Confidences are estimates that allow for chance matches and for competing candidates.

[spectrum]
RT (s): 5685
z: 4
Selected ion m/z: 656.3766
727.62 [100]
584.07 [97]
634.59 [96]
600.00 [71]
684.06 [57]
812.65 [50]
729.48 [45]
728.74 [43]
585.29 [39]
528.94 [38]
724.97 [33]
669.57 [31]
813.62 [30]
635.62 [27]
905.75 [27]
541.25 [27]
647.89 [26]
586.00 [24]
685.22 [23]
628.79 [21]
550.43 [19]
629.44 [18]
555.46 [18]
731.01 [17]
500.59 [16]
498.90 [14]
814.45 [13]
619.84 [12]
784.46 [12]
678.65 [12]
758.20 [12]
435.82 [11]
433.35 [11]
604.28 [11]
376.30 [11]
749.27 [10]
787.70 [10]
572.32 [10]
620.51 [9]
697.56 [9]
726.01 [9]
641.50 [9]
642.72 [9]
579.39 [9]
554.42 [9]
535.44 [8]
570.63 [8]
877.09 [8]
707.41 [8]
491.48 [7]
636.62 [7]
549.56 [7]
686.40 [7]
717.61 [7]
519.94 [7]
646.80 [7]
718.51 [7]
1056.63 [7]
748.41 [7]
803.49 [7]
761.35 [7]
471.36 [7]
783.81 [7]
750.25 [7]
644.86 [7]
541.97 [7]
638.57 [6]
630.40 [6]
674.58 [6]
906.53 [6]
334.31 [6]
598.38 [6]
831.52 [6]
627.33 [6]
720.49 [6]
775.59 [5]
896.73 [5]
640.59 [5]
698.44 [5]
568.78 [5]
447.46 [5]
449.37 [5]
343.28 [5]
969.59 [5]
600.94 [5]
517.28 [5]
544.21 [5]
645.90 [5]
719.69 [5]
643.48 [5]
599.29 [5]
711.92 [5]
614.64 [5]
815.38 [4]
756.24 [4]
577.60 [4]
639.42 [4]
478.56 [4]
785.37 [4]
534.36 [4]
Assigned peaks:
- 376.30: y1
- 433.35: y2
- 471.36: b3
- 498.90: y6++
- 554.42: b4-H2O
- 555.46: y7++ or b4-NH3
- 572.32: b4
- 584.07: y8++
- 604.28: y15+++
- 634.59: y9++
- 669.57: y4
- 678.65: b12++
- 684.06: y10++
- 727.62: y11++
- 812.65: y13++
- 905.75: y15++
- 1056.63: b9
Candidate: (+229.16)-AVATLQGEGLSVTGIVC(+125.05)HVGK(+229.16)
ID confidence: 99%
Modifications: a TMT 6/10/11-plex tag on the N-terminus, N-ethylmaleimide on C17 and a TMT 6/10/11-plex tag on K21
Elemental formula: C110[13C]8H198N28[15N]2O34S
Theoretical neutral mass: 2621.4617 Da
Explained intensity: 37%
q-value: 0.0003

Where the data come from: The sample material stems from Mus musculus. Protease for the digest: trypsin. Fragmentation by CID; spectra measured on LTQ Orbitrap Velos. Expect fragment mass errors of up to 0.5 m/z.